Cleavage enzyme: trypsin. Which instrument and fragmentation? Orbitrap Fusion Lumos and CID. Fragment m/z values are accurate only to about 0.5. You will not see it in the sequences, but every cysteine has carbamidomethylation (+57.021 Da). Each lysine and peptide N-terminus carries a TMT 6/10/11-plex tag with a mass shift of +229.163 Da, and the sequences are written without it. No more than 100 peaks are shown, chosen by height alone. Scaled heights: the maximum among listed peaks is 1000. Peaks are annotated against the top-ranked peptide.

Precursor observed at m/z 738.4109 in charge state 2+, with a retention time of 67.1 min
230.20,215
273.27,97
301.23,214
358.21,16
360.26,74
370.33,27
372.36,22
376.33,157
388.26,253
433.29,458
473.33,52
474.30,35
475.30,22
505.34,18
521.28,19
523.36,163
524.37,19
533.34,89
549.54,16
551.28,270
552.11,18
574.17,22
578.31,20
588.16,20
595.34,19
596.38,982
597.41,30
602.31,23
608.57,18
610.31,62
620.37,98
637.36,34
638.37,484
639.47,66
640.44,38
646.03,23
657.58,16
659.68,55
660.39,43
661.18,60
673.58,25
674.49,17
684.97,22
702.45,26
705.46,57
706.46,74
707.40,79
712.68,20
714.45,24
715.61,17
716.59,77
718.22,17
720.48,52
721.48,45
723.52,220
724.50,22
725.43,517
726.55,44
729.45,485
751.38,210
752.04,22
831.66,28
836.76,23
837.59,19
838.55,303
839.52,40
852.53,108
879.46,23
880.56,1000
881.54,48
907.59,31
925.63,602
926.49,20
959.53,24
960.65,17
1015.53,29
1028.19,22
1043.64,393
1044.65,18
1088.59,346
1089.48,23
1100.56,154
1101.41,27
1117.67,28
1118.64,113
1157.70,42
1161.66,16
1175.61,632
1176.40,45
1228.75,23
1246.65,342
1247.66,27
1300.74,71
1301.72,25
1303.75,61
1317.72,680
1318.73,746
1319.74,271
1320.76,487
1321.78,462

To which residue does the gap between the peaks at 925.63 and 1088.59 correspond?
The observed gap, 162.96, agrees with the residue mass of tyrosine (Y), 163.06.

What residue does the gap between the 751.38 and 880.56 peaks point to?
Gap of 129.18 observed, consistent with residue mass 129.04 for glutamate (E).

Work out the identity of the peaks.
880.56 [b6] | 596.38 [y3] | 1175.61 [y8] | 925.63 [y6] | 725.43 [y4] | 729.45 [precursor-H2O²⁺] | 638.37 [b4] | 433.29 [y2] | 1043.64 [b7] | 1088.59 [y7] | 838.55 [y5] | 551.28 [b3] | 388.26 [b2] | 723.52 [a5] | 301.23 [b1] | 751.38 [b5] | 523.36 [a3] | 376.33 [y1] | 1100.56 [b8] | 852.53 [a6] | 620.37 [b4-H2O] | 273.27 [a1] | 533.34 [b3-H2O] | 707.40 [y4-H2O] | 360.26 [a2] | 639.47 [b4+i] | 610.31 [a4] | 881.54 [b6+i] | 726.55 [y4+i] | 1157.70 [y8-H2O] | 839.52 [y5+i] | 907.59 [y6-H2O] | 597.41 [y3+i] | 1015.53 [a7] | 370.33 [b2-H2O] | 1101.41 [b8+i] | 1089.48 [y7+i] | 926.49 [y6+i] | 552.11 [b3+i] | 1044.65 [b7+i]

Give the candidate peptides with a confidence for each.
ASYSLEYGK, high

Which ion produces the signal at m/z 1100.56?
m/z 1100.56 is due to b8, that is, the first 8 residues (ASYSLEYG), charge 1+.